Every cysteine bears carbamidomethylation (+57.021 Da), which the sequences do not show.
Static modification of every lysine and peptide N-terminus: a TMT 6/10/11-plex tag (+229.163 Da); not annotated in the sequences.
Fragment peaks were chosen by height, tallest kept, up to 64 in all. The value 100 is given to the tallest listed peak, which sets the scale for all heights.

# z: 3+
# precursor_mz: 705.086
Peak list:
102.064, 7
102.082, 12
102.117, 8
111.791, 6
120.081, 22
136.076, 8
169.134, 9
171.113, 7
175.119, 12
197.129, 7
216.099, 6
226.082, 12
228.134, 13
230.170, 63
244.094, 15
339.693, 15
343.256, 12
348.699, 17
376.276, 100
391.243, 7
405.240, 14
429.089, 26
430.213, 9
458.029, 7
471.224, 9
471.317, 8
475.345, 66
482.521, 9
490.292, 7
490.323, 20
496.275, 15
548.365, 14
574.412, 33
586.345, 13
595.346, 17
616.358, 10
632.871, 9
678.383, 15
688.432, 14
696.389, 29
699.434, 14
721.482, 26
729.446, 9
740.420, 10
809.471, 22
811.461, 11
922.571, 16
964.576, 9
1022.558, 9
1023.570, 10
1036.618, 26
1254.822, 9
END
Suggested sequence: HEVTILGGLNEFVVK
Posterior probability: 99%
Elemental formula: C92[13C]8H163N21[15N]2O26; Theoretical neutral mass: 2112.2349 Da; Share of listed intensity explained: 62%; Backbone bonds with an ion: 11 of 14; Measured neutral mass: 2112.236 Da
What each peak is: 376.276 -> y1 | 475.345 -> y2 | 574.412 -> y3 | 721.482 -> y4 | 964.576 -> y6 | 496.275 -> b2 | 595.346 -> b3 | 696.389 -> b4 | 348.699 -> b4++ | 809.471 -> b5 | 405.240 -> b5++ | 922.571 -> b6 | 490.292 -> b7++ | 678.383 -> b4-H2O | 339.693 -> b4-H2O++ | 171.113 -> internal-LG | 216.099 -> internal-NE-CO | 226.082 -> internal-NE-H2O | 228.134 -> internal-LN | 244.094 -> internal-NE | 120.081 -> Imm-F | 230.170 -> tag ion

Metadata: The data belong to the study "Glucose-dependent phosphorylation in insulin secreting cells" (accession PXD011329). Sample origin: Rattus norvegicus. The sample: strain: INS-1E; material: cell lysate; medium: Krebs-Ringer bicarbonate HEPES buffer; multiplexed conditions: high glucose 16.7 mM and low glucose 2.5 mM at 5, 30 and 60 min. Protease for the digest: trypsin. Instrument = LTQ Orbitrap Elite.